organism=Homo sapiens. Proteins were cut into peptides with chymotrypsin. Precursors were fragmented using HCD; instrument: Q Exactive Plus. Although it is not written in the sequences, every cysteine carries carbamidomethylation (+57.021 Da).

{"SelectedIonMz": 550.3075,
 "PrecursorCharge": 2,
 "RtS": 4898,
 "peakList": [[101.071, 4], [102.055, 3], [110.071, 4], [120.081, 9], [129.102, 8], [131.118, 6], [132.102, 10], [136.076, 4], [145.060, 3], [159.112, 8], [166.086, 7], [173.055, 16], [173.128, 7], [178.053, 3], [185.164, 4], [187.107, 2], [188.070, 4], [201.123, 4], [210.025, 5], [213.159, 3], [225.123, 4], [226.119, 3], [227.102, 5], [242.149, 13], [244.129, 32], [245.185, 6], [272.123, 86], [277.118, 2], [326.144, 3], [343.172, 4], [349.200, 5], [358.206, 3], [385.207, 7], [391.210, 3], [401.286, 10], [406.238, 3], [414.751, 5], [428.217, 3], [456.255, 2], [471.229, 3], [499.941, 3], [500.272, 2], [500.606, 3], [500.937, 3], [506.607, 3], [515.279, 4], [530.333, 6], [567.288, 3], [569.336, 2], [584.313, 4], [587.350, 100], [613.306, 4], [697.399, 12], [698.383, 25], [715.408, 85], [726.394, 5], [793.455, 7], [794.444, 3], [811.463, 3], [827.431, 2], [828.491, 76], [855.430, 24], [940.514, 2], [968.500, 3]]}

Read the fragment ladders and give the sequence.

With a charge of 2+, the precursor at m/z 550.3075 amounts to 1098.600 Da as a neutral molecule.

Here is the y series, read from the C-terminus and starting from water plus a proton (19.018):
y1 132.102: +113.084 = L/I
y2 245.185: +113.083 = L/I
y3 401.286: +156.101 = R
y4 530.333: +129.047 = E
y5 587.350: +57.017 = G
y6 715.408: +128.058 = Q
y7 828.491: +113.083 = L/I
From: last y ion; to: whole peptide (MH+); difference: 271.12 = perhaps D + R (order unknown)

b series from the N-terminal end, starting value H+ (1.007):
b2 173.055: +172.048 = perhaps D + G (order unknown)
b3 272.123: +99.068 = V
b4 385.207: +113.084 = L/I
b? 855.430: +470.223 = residues left unassigned
Subtracting water and the last b ion from MH+: 226.17 = a mass that would fit L/I + L/I

Reading, N- to C-terminus: <172.048>VLQGERLL (unresolved stretches are given as masses). Leu and Ile weigh the same, so both are written L.

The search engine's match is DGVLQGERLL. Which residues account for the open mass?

172.048: DG, 172.048 by calculation
Whole peptide: calculated 1098.603 Da, measured 1098.600.

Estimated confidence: 99%
Annotation: 587.35: y5, 272.12: b3, 715.41: y6, 828.49: y7, 244.13: a3, 698.38: y6-NH3, 855.43: b8, 173.06: b2, 242.15: int(LQ), 697.40: y6-H2O, 401.29: y3, 132.10: y1, 385.21: b4, 245.19: y2, 530.33: y4, 349.20: y6-H2O^2, 414.75: y7^2, 185.16: int(VL-CO), 101.07: Imm-Q, 343.17: int(GER), 428.22: b8^2, 102.06: Imm-E, 811.46: y7-NH3, 471.23: int(QGER), 406.24: y7-NH3^2, 145.06: a2, 358.21: y6^2, 213.16: int(VL), 827.43: a8, 569.34: y5-H2O, 456.26: int(GERL)